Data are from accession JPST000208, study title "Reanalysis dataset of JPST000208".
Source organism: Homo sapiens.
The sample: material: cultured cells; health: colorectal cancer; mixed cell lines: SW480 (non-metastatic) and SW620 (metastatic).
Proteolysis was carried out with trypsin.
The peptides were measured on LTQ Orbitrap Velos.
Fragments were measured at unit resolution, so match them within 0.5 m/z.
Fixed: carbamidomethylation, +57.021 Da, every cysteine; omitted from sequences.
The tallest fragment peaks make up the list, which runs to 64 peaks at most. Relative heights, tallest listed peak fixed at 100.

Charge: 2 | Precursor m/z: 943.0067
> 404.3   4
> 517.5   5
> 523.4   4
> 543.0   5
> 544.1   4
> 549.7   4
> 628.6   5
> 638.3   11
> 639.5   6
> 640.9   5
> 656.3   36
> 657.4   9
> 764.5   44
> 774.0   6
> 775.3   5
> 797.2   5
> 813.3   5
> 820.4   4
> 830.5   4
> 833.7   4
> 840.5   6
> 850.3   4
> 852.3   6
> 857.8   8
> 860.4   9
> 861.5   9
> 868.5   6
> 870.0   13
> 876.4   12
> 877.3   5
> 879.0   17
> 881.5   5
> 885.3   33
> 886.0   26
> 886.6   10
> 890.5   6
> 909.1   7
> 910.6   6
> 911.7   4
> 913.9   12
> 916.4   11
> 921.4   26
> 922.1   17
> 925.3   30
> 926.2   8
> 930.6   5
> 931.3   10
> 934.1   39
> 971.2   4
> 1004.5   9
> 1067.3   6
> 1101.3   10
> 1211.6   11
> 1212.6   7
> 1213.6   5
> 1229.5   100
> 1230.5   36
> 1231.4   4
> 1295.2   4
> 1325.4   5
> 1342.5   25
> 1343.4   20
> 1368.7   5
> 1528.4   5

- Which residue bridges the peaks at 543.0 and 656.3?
  Peak-to-peak difference 113.3; matches leucine or isoleucine (L/I), residue mass 113.1.

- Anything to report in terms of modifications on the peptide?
  No reportable modification.

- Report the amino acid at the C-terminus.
  It is lysine (K).

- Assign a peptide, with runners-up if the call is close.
  DIEGKLPQTEQELKEK
Certainty: 0.99

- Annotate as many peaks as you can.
  404.3 y3
517.5 y4
543.0 b5
638.3 b6-H2O
656.3 b6
657.4 b6 M+1
764.5 y13++
870.0 b15++
876.4 y15-H2O++
881.5 b8
885.3 y15++
934.1 precursor-H2O++
1004.5 y8
1211.6 y10-H2O or a11
1229.5 y10
1230.5 y10 M+1
1342.5 y11
1343.4 y11 M+1
1368.7 b12

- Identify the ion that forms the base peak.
  The m/z 1229.5 peak is y10, meaning the last 10 residues (PQTEQELKEK), charge 1+.